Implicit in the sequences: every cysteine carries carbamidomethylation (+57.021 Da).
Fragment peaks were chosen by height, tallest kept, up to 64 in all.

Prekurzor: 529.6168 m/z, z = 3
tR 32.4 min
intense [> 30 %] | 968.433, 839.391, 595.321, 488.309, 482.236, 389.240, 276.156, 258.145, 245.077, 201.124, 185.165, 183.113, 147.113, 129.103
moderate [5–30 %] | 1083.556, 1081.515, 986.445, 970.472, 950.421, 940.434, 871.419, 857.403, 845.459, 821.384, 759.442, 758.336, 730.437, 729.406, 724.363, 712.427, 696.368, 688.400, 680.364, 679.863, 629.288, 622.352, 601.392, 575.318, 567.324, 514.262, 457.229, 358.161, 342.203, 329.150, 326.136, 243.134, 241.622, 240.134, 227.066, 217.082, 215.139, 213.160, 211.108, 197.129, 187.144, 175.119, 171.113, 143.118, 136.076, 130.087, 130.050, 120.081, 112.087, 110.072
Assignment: EVDRLEDELVIEK (prob. 50%); EVDRLEDELVLEK (prob. 50%)
Mass alone cannot separate the I and L versions.
Precursor neutral mass: 1585.829 Da
Fragment ions (first sequence): 112.087 is Imm-R-NH3 | 129.103 is y_1-H2O | 130.087 is y_1-NH3 | 147.113 is y_1 | 185.165 is int LV-CO | 201.124 is a_2 | 211.108 is b_2-H2O | 213.160 is int LV | 215.139 is int LE-CO | 217.082 is int ED-CO | 227.066 is int ED-H2O | 241.622 is b_4-H2O++ | 243.134 is int LE | 245.077 is int ED | 258.145 is y_2-H2O | 276.156 is y_2 | 326.136 is b_3-H2O | 342.203 is int ELV | 358.161 is int LED | 389.240 is y_3 | 457.229 is int DELV | 482.236 is b_4-H2O | 488.309 is y_4 | 514.262 is int DRLE | 595.321 is b_5-H2O | 601.392 is y_5 | 622.352 is y_10++ | 679.863 is y_11++ | 680.364 is y_11++ iso1 | 712.427 is y_6-H2O | 724.363 is b_6-H2O | 730.437 is y_6 | 839.391 is b_7-H2O | 845.459 is y_7 | 857.403 is b_7 | 968.433 is b_8-H2O | 986.445 is b_8 | 1081.515 is b_9-H2O

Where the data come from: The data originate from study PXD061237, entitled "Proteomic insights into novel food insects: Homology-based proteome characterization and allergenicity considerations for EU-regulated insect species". Recorded for this sample: material: dried whole insect powder. Proteolytic enzyme: trypsin. What were the spectra measured on? Q Exactive HF.